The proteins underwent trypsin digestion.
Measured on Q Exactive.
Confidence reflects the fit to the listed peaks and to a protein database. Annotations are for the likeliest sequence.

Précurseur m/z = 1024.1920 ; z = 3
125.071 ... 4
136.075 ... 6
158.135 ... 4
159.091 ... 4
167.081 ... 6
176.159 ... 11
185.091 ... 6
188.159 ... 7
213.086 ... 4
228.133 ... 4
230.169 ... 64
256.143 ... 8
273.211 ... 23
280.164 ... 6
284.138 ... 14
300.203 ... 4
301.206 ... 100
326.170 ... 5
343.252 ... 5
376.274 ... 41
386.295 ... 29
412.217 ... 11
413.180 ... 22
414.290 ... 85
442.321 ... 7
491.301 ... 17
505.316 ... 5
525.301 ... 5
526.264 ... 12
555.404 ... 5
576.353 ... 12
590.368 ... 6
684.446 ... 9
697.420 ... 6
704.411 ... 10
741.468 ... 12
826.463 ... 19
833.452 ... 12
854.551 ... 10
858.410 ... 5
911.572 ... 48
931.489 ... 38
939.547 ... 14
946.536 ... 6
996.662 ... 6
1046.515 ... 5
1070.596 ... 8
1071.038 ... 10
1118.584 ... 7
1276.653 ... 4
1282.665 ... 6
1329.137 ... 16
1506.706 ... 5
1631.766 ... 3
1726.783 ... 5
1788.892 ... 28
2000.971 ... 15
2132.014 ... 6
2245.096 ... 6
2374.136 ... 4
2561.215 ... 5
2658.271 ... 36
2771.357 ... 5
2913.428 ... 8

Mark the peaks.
{"376.274": "y1+", "505.316": "y2+", "576.353": "y3+", "931.489": "y6+", "1046.515": "y7+", "1788.892": "y12+", "2000.971": "y14+", "2132.014": "y15+", "2245.096": "y16+", "2374.136": "y17+", "1329.137": "y19++", "301.206": "b1+", "414.290": "b2+", "697.420": "b4+", "826.463": "b5+", "939.547": "b6+", "1070.596": "b7+", "1282.665": "b9+", "280.164": "y3-NH3++", "273.211": "a1+", "386.295": "a2+", "185.091": "PD-CO internal", "213.086": "PD internal", "256.143": "PW-CO internal", "284.138": "PW internal", "326.170": "PDL internal", "413.180": "PWE internal", "526.264": "LPWE internal", "136.075": "Imm-Y", "159.091": "Imm-W", "230.169": "intact tag"}

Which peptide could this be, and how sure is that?
[+229.1629]-ALPWEIMPDLYFYRDPEEAEK[+229.1629]
Est. probability: 99%

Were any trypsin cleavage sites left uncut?
Cleavage did not occur after R14; the total is 1.

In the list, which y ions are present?
y1, y2, y3, y6, y7, y12, y14, y15, y16, y17 and y19.

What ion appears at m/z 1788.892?
Ion y12+ is the peak at m/z 1788.892: the last 12 residues (LYFYRDPEEAEK), charge 1+.